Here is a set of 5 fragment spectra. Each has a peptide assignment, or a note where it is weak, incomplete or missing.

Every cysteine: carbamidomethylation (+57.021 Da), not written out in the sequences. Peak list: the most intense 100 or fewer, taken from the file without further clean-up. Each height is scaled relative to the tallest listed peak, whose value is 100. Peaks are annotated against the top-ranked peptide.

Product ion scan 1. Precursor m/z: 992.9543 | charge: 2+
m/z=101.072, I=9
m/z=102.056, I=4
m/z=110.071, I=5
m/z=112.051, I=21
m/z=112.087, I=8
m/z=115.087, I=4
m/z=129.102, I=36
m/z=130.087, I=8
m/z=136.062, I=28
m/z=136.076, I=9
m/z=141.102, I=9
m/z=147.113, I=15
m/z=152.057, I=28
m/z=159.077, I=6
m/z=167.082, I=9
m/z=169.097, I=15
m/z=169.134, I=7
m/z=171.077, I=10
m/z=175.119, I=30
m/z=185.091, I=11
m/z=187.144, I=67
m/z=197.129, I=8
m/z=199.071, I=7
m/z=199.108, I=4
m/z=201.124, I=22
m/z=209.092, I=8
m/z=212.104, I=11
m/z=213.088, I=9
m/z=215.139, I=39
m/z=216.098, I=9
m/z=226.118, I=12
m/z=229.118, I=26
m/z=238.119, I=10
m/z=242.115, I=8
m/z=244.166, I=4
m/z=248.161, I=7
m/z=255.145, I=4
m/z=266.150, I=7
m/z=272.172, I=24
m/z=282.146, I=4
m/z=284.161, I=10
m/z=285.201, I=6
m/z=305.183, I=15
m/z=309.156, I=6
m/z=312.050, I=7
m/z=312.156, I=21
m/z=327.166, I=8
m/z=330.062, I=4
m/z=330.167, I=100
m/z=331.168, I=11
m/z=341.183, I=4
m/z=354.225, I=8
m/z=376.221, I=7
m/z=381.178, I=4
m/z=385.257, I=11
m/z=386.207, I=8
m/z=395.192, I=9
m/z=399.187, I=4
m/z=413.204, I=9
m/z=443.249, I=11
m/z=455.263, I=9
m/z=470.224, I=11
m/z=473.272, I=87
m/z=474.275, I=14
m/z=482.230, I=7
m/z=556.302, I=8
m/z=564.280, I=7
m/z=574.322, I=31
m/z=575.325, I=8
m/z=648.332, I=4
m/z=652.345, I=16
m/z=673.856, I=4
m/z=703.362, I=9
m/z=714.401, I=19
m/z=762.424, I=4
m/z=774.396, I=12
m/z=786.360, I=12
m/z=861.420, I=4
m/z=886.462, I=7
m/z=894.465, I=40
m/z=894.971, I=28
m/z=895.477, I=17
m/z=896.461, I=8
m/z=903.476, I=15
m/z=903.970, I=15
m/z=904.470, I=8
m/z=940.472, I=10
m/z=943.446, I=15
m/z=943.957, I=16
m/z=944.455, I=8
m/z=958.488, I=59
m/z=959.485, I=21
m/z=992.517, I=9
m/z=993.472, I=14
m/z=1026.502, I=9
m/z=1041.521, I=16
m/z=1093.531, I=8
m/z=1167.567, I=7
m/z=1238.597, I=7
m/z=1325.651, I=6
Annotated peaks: 147.113 y1 +K; 248.161 y2 +T; 305.183 y3 +G; 376.221 y4 +A; 473.272 y5 +P; 574.322 y6 +T; 703.362 y7 +E; 774.396 y8 +A; 861.420 y9 +S; 958.488 y10 +P; 215.139 b2 +TI; 330.167 b3 +D; 443.249 b4 +L; 129.102 y1-H2O; 130.087 y1-NH3; 455.263 y5-H2O; 556.302 y6-H2O; 940.472 y10-H2O; 1041.521 y11-H3PO4; 197.129 b2-H2O; 312.156 b3-H2O; 1026.502 b11-H3PO4; 187.144 a2; 141.102 int(PA-CO); 159.077 int(SA); 167.082 int(PS-H2O); 169.097 int(PA); 185.091 int(PS); 199.108 int(TP); 201.124 int(ID-CO); 216.098 int(SAG); 226.118 int(PAG); 229.118 int(ID); 327.166 int(TPAG); 399.187 int(AETP); 102.056 imm(E); 331.168 b3 13C; 474.275 y5 13C; 575.325 y6 13C; 959.485 y10 13C
Ranking:
  TIDLTSAGST(ph)PSAETPAGTK, 65%
  TIDLTS(ph)AGSTPSAETPAGTK, 15%
  TIDLT(ph)SAGSTPSAETPAGTK, 10%
  TIDLTSAGS(ph)TPSAETPAGTK, 5%
Positional isomers that this scan does not fully resolve.
From protein: C2H2-type domain-containing protein (NCU04423, Q7RZ51)

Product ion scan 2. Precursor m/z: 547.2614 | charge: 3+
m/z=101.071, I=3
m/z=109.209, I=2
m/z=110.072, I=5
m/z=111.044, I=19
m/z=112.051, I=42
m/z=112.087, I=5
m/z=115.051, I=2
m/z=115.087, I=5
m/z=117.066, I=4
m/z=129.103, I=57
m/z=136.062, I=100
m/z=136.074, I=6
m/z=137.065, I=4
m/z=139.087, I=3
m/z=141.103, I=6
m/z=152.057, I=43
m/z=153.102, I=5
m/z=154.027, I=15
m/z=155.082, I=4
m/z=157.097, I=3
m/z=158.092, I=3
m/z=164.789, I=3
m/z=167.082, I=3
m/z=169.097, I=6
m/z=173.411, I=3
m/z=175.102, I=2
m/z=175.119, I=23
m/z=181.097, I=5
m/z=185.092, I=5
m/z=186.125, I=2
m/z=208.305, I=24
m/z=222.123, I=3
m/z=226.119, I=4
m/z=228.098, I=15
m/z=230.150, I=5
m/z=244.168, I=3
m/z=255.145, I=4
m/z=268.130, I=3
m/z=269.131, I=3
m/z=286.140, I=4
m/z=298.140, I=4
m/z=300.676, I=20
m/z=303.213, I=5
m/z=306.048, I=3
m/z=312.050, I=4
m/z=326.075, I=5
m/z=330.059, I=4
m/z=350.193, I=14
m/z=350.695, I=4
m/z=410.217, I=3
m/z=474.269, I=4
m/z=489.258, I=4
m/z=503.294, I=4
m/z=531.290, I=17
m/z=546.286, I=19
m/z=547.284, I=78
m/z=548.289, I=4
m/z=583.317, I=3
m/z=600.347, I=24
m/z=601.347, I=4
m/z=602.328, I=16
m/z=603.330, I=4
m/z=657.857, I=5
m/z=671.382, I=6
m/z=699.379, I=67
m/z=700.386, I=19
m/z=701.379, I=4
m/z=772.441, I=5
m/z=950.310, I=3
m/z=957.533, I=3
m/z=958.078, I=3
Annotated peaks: 175.119 y1 +R; 474.269 y4 +PTT; 531.290 y5 +G; 602.328 y6 +A; 699.379 y7 +P; 350.193 y7^2; 657.857 y13^2; 326.075 b3 +SGT(ph); 158.092 y1-NH3; 228.098 b3-H3PO4; 117.066 a2; 226.119 int(PAG); 268.130 int(PST-H2O); 286.140 int(PST); 112.087 imm(R-NH3); 350.695 y7^2 13C; 603.330 y6 13C; 700.386 y7 13C
Ranking:
  SGT(ph)PSTTTKPAGPTTR, 65%
  S(ph)GTPSTTTKPAGPTTR, 25%
Positional isomers that this scan does not fully resolve.
From protein: Dynactin, 150 kDa isoform (ro-3, Q01397)

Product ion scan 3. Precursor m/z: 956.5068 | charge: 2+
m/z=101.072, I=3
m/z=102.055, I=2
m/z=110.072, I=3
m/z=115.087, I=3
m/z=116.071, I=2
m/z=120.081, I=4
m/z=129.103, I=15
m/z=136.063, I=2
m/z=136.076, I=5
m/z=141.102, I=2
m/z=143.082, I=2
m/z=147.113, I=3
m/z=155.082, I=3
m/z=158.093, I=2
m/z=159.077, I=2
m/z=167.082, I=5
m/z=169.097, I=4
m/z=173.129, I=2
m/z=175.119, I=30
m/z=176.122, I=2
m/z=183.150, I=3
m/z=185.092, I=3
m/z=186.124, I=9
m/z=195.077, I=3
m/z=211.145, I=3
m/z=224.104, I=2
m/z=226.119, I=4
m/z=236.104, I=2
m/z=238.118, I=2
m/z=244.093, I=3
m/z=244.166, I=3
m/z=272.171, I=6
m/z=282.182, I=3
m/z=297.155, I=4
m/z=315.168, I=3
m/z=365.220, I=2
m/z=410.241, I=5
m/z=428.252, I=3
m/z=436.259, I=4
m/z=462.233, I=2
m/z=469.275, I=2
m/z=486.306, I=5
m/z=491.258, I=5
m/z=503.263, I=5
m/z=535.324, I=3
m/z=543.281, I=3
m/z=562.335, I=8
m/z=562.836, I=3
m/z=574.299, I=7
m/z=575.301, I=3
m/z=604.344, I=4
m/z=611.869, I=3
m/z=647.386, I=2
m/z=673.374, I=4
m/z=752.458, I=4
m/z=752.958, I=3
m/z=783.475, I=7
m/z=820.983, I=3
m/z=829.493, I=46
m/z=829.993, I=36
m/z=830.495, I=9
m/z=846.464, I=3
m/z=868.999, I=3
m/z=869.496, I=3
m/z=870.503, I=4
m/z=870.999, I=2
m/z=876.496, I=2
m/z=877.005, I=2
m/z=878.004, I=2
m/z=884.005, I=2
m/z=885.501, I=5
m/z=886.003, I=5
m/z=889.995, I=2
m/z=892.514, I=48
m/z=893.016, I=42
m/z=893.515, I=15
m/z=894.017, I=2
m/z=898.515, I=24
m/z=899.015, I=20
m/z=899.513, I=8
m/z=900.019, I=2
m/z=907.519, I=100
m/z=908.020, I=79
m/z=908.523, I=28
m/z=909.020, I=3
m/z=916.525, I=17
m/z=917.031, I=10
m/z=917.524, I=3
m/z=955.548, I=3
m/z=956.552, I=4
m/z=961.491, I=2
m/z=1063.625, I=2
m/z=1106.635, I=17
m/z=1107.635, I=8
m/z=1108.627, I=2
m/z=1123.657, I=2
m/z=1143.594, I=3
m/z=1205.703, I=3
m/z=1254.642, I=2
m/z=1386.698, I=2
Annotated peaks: 175.119 y1 +R; 486.306 y4 +PTL; 783.475 y7 +PVT; 1123.657 y10 +PSR; 562.335 y10^2; 611.869 y11^2 +V; 647.386 y12^2 +A; 752.458 y14^2 +PL; 829.493 y16^2 +PG; 158.093 y1-NH3; 469.275 y4-NH3; 1106.635 y10-NH3; 1205.703 y11-NH3; 820.983 y16-NH3^2; 907.519 p-H3PO4^2; 155.082 int(PG); 167.082 int(PS-H2O); 183.150 int(PL-CO); 185.092 int(PS); 211.145 int(PL); 282.182 int(PLA); 365.220 int(PGPL); 436.259 int(PGPLA); 535.324 int(PGPLAV); 176.122 y1 13C; 562.836 y10^2 13C; 752.958 y14^2 13C; 829.993 y16^2 13C; 830.495 y16^2 13C2; 908.020 p-H3PO4^2 13C; 908.523 p-H3PO4^2 13C2; 909.020 p-H3PO4^2 13C3; 1107.635 y10-NH3 13C
Ranking:
  SS(ph)PGPLAVPSRPVTPTLR, 75%
  S(ph)SPGPLAVPSRPVTPTLR, 20%
Positional isomers that this scan does not fully resolve.
From protein: alpha-1,3-glucan synthase (NCU08132, Q7S4J9)

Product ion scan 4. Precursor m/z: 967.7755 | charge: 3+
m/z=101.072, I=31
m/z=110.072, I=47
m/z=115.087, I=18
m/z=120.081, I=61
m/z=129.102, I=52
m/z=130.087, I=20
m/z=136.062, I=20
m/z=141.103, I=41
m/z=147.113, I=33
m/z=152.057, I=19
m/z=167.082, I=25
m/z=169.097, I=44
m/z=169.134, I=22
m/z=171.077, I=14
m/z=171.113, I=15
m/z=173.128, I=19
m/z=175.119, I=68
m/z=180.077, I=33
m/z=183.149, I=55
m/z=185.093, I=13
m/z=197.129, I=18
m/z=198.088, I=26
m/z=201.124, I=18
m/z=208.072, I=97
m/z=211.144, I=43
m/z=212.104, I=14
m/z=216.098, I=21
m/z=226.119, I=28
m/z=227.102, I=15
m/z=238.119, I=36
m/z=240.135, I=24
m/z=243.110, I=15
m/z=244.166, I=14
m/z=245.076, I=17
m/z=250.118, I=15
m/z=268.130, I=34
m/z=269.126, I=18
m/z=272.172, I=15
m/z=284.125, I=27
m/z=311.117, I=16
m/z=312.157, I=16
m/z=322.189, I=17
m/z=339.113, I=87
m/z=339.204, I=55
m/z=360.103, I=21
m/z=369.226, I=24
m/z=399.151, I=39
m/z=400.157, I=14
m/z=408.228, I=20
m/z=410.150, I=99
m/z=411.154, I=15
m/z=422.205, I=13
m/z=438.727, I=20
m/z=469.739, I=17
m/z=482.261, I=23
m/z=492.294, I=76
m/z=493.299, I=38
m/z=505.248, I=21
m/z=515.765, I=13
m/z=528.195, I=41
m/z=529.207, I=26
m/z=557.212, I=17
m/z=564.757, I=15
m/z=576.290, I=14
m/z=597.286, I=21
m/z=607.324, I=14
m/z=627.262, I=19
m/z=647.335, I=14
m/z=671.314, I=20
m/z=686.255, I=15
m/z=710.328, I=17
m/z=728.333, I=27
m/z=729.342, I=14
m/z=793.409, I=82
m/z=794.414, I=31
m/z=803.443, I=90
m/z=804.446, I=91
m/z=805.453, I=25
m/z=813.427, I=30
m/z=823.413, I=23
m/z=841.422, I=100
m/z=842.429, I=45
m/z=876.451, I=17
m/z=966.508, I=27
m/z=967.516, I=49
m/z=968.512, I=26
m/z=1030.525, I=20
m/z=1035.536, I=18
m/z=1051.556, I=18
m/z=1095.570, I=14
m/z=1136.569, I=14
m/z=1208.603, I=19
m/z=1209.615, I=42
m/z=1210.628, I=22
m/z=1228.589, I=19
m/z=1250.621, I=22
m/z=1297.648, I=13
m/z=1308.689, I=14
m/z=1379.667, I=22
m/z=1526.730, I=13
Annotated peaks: 147.113 y1 +K; 482.261 y4 +STF; 597.286 y5 +D; 793.409 y7 +PV; 564.757 y10^2 +PGT(ph); 171.113 b2 +LG; 671.314 b6; 728.333 b7 +G; 841.422 b8 +L; 469.739 b9^2 +P; 1051.556 b10 +I; 129.102 y1-H2O; 130.087 y1-NH3; 876.451 y8-H3PO4; 438.727 y8-H3PO4^2; 1030.525 y10-H3PO4; 515.765 y10-H3PO4^2; 710.328 b7-H2O; 823.413 b8-H2O; 813.427 a8; 240.135 int(AAP); 312.157 int(PVD); 339.204 int(PIQ); 101.072 imm(Q); 110.072 imm(H); 120.081 imm(F); 729.342 b7 13C; 794.414 y7 13C; 842.429 b8 13C
Ranking:
  LGHSEFGLPIQS(ph)AAPSTPGT(ph)PVDSTFK, 60%
  LGHSEFGLPIQSAAPS(ph)TPGT(ph)PVDSTFK, 25%
  LGHSEFGLPIQSAAPST(ph)PGT(ph)PVDSTFK, 15%
Positional isomers that this scan does not fully resolve.
From protein: Acetyl-CoA carboxylase (NCU08535, Q7SBL5)

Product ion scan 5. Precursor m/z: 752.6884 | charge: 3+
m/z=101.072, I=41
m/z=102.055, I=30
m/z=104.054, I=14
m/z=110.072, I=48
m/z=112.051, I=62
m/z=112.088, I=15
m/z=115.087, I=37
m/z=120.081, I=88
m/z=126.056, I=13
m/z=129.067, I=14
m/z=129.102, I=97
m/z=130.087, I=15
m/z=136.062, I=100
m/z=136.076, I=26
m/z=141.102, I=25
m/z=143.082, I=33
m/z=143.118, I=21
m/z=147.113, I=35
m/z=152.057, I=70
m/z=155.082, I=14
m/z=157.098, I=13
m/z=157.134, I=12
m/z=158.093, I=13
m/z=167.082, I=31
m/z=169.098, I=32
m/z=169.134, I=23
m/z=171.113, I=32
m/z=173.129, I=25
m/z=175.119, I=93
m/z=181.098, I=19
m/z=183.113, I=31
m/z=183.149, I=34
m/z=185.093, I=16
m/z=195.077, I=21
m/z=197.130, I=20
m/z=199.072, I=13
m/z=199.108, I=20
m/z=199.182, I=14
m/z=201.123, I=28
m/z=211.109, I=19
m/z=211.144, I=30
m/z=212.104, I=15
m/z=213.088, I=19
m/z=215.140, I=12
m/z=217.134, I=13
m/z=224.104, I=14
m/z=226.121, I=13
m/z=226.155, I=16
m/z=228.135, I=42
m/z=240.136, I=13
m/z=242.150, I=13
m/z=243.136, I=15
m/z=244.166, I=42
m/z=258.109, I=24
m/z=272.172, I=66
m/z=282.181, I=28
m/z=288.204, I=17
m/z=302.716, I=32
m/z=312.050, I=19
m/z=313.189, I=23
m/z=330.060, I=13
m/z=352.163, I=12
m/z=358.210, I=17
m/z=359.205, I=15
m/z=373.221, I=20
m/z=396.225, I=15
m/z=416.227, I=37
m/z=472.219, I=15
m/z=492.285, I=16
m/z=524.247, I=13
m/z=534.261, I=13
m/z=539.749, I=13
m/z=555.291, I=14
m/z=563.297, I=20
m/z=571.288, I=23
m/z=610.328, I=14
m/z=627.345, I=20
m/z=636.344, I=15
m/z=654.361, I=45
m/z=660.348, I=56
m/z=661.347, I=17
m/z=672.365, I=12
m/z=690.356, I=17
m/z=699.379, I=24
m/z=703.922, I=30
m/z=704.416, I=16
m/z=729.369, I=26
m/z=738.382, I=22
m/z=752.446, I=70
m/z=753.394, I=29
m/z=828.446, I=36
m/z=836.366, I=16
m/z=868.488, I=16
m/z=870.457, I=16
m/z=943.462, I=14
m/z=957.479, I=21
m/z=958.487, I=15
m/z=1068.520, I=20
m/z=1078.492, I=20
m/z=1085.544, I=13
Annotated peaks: 175.119 y1 +R; 272.172 y2 +P; 359.205 y3 +S; 416.227 y4 +G; 563.297 y5 +F; 660.348 y6 +P; 143.082 b2 +AA; 158.093 y1-NH3; 729.369 y7-H3PO4; 828.446 y8-H3PO4; 957.479 y9-H3PO4; 1085.544 y10-H3PO4; 115.087 a2; 101.072 imm(Q); 102.055 imm(E); 112.088 imm(R-NH3); 120.081 imm(F); 661.347 y6 13C; 958.487 y9-H3PO4 13C
Ranking:
  AAGGSTSVLETVQEVS(ph)PFGSPR, 99%
Modified residues: phosphorylation on S16; Calculated mass: 2255.0471 Da; Matched intensity: 26%; From protein: Phospholipid metabolism enzyme regulator (NCU08961, V5IMV5)

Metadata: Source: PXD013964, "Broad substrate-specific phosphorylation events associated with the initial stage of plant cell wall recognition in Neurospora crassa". The sample was taken from Neurospora crassa. Protease: trypsin. Instrument used: Q Exactive.